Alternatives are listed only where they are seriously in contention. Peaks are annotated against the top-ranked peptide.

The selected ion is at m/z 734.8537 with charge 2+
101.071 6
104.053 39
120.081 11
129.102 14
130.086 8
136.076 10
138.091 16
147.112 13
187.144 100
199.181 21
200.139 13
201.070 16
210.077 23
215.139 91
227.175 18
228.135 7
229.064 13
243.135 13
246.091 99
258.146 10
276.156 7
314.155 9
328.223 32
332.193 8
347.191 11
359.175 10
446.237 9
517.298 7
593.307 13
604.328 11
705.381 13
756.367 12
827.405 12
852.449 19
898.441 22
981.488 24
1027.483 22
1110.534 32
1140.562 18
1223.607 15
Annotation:
- b2, 246.091
- int IE-CO, 215.139
- immonium M, 104.053
- y10, 1110.534
- y9, 981.488
- y8, 852.449
- y11, 1223.607
- y1-H2O, 129.102
- b2-NH3, 229.064
- y1, 147.112
- int IE, 243.135
- int NI-CO, 200.139
- y7, 705.381
- y3, 347.191
- immonium F, 120.081
- y6, 604.328
- b3, 359.175
- y2-H2O, 258.146
- y1-NH3, 130.086
- y5, 517.298
- y2, 276.156
- int NI, 228.135
Leading candidate: MNIEEFTSGLAEK (99%)
Modifications: none; Precursor mass error: +0.9 ppm; Bond coverage: 10 of 12; Protein match: Ribosomal RNA small subunit methyltransferase G (rsmG, P25813)

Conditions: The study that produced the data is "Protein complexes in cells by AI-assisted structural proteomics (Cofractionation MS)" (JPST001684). The biological source of the sample is Bacillus subtilis subsp. subtilis str. 168. Sample conditions: strain: 168. Proteins were subjected to digestion with trypsin. Data acquired on Q Exactive.